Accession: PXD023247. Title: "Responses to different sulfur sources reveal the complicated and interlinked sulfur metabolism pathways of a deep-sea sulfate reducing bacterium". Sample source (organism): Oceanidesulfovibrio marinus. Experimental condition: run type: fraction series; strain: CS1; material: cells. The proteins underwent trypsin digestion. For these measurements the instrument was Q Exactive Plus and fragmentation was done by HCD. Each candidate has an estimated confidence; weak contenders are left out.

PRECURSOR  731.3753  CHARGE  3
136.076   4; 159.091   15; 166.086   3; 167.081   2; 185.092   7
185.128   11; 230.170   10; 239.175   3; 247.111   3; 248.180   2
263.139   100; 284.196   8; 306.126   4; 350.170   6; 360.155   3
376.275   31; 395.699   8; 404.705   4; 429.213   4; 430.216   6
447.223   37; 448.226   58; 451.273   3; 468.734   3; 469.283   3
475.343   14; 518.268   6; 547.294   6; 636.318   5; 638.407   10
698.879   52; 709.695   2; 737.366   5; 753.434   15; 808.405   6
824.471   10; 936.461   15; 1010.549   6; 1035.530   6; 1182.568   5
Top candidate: (+229.16)-NYETAQVM(+15.99)WADYVK(+229.16), confident, 99%
Elemental formula: C94[13C]8H152N20[15N]2O29S
Calculated mass: 2191.1025 Da
Precursor error: +0.7 ppm
Matched intensity: 31%
Backbone bonds with an ion: 11 of 13
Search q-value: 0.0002
Taxon: Oceanidesulfovibrio marinus
Order not fixed by the main ion series: N1-E3
Matched peaks:
Imm-Y: 136.076
Imm-W: 159.091
cleaved tag: 230.170
y1: 376.275
y2: 475.343
b3: 636.318
y3: 638.407
b4: 737.366
y4: 753.434
b5: 808.405
y5: 824.471
b6: 936.461
y6: 1010.549
b7: 1035.530
b8: 1182.568